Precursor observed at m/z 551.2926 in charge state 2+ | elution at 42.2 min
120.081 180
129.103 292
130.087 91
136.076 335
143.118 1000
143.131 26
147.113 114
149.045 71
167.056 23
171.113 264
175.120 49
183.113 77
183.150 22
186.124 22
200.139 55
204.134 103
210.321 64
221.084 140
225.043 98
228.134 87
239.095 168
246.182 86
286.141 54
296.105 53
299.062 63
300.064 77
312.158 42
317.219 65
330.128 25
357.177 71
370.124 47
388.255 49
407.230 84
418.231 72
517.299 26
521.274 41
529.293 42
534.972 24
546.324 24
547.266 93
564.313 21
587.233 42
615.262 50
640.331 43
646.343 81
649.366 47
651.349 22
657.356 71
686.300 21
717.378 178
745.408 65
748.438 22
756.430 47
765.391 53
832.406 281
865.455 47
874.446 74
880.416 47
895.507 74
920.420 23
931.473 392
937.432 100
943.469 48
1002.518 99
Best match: (cam)-IGEVEEAIGK
Conf.: 0.85
Also possible: none found
Theoretical neutral mass: 1100.5714 Da
Precursor mass error: -0.6 ppm
Explained intensity: 47%
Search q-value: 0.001
Protein: 4-hydroxybutyrate CoA transferase (cat2, Q185L2)
Residues: 190-199
Taxon: Clostridioides difficile
Observed mass: 1100.571 Da
Order not fixed by the main ion series: none
Assigned peaks:
ion	m/z
y(1)-H2O	129.103
y(1)-NH3	130.087
a(1)	143.118
y(1)	147.113
b(1)	171.113
y(2)-H2O	186.124
a(2)	200.139
y(2)	204.134
b(2)	228.134
internal GEV	286.141
y(3)	317.219
internal EEA	330.128
b(3)	357.177
y(4)	388.255
y(5)	517.299
y(6)	646.343
y(7)	745.408
y(8)	874.446
y(9)	931.473

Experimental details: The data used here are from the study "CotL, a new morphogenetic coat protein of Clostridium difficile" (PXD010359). Sampled organism(s): Clostridioides difficile 630. Experimental condition: strain: 630; material: spores; extract: total spore proteins, urea 8 M. Enzyme used for proteolysis: trypsin. Measured on Q Exactive HF (HCD).